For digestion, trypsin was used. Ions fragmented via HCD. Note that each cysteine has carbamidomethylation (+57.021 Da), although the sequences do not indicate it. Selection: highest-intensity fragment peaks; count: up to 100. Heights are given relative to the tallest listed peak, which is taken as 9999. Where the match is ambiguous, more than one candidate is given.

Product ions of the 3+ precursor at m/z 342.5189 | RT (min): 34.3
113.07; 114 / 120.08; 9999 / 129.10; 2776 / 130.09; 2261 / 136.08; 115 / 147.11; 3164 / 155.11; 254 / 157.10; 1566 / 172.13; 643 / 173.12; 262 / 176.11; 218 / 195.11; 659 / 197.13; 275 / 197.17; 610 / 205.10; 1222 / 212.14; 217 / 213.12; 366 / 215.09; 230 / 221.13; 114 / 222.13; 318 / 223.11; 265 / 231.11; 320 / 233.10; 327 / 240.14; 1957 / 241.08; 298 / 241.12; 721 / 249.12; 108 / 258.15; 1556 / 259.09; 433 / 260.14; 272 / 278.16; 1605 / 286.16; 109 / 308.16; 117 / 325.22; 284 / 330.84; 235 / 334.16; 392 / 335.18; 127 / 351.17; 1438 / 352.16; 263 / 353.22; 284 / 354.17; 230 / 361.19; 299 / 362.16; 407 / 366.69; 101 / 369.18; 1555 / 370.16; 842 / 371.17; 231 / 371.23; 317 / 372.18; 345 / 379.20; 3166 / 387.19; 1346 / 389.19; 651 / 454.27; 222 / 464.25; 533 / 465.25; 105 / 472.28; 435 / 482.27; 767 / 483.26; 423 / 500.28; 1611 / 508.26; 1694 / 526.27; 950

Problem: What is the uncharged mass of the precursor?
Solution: It comes to 1024.535 Da, via (m/z − 1.00728) × 3.

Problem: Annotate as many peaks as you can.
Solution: 120.08 immonium F | 129.10 y1-H2O+ | 130.09 y1-NH3+ | 147.11 y1+ | 205.10 internal TM-CO | 215.09 internal TM-H2O | 221.13 internal FT-CO | 231.11 internal FT-H2O | 233.10 internal TM | 240.14 b2-H2O+ | 241.08 internal EE-H2O | 241.12 b2-NH3+ | 249.12 internal FT | 258.15 b2+ | 259.09 internal EE | 260.14 y2-H2O+ | 278.16 y2+ | 354.17 internal EEL-H2O | 361.19 y3-H2O+ | 369.18 b3-H2O+ | 370.16 b3-NH3+ | 372.18 internal EEL | 379.20 y3+ | 387.19 b3+ | 472.28 a4+ | 482.27 b4-H2O+ | 500.28 b4+ | 508.26 y4-H2O+ | 526.27 y4+

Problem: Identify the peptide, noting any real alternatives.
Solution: KEELFTMK (high)

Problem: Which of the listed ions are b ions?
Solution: b2, b3 and b4.

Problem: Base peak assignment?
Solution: The ion immonium F gives the peak at m/z 120.08; it corresponds to the immonium ion of phenylalanine.

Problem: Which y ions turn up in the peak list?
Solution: y1, y2, y3 and y4.

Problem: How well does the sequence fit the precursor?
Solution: Calculated m/z 342.5160 implies an error of +8.3 ppm.